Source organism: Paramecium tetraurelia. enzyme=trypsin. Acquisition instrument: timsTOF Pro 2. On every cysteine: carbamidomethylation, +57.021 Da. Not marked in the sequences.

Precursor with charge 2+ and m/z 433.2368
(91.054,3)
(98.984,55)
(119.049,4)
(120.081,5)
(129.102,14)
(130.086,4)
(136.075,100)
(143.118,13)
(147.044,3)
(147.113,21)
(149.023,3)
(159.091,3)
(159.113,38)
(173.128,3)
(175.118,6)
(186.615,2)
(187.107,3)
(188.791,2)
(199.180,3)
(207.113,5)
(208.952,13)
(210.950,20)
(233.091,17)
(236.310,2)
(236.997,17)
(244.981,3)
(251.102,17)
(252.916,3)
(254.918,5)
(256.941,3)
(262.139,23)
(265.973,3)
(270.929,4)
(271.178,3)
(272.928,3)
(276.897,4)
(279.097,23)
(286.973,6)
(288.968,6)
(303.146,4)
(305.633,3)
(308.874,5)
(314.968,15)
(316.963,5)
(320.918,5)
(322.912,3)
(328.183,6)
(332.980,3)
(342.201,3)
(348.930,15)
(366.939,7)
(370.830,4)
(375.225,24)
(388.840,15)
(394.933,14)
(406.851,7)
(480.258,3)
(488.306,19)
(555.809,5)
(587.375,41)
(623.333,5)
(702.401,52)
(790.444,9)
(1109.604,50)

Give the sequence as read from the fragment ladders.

Precursor at m/z 433.2368 and 2+, hence neutral mass 864.459 Da.

Reading the y ions from the C-terminus, with water plus a proton (19.018) as the start:
y1 147.113: +128.095 = K
y2 262.139: +115.026 = D
y3 375.225: +113.086 = L/I
y4 488.306: +113.081 = L/I
y5 587.375: +99.069 = V
y6 702.401: +115.026 = D
From the end of the y ladder to the whole peptide (MH+): 163.07 = Y

YDVLLDK, calculated mass 864.459 Da, is the peptide that was matched. The mass differences alone cannot distinguish L from I.

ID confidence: 99%
Matched peaks: 147.113 = y(1) | 262.139 = y(2) | 375.225 = y(3) | 488.306 = y(4) | 587.375 = y(5) | 702.401 = y(6) | 279.097 = b(2) | 129.102 = y(1)-H2O | 130.086 = y(1)-NH3 | 251.102 = a(2) | 328.183 = int(DVL) | 342.201 = int(LLD) | 136.075 = imm Y